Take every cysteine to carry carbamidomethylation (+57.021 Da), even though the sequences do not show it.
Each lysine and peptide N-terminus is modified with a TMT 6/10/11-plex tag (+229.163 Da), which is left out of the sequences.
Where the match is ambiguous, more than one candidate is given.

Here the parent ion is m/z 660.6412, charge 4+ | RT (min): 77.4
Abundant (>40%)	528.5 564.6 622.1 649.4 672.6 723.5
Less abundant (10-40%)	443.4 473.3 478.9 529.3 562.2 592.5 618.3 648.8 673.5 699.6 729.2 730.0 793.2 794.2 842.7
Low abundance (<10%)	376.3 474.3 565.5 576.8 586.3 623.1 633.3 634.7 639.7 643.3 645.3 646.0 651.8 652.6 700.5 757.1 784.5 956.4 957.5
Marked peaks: {"y1+": 376.3, "y6++": 564.6, "y7++": 622.1, "y8++": 672.6, "y9++": 729.2, "y10++": 793.2, "y11++": 842.7, "y11+++": 562.2, "y16+++": 723.5, "b7++": 443.4, "b8+": 956.4, "b8++": 478.9, "b9++": 528.5, "b10++": 592.5, "b11++": 648.8, "b12++": 699.6, "b13++": 757.1, "y2+ or b3+": 473.3, "b8+ isotope": 957.5}
Sequence: DAGEGLLAVQITDPE[+14.0157]GKPK (strong, 85%)
PTMs: methylation on E15
Calculated monoisotopic mass: 2638.5150 Da
Matched intensity: 70%
Bonds covered: 9 of 18
Taxon: Homo sapiens
Observed mass: 2638.536 Da
Order not fixed by the main ion series: D1-G3, E4-L7, P14-P18

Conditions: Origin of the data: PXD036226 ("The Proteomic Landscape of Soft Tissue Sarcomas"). Origin (species): Homo sapiens. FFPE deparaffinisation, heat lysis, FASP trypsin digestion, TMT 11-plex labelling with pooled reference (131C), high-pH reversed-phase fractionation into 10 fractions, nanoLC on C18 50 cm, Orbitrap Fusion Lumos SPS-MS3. Conditions of this sample: material: formalin-fixed paraffin-embedded tumour tissue; clinical group: soft tissue sarcoma; mixed: 10 sarcoma patient samples plus pooled reference; fraction: high-pH fraction 04. The proteins had been digested by trypsin. Acquired on Orbitrap Fusion Lumos with CID. Fragment masses are of low resolution, good to about 0.5 m/z.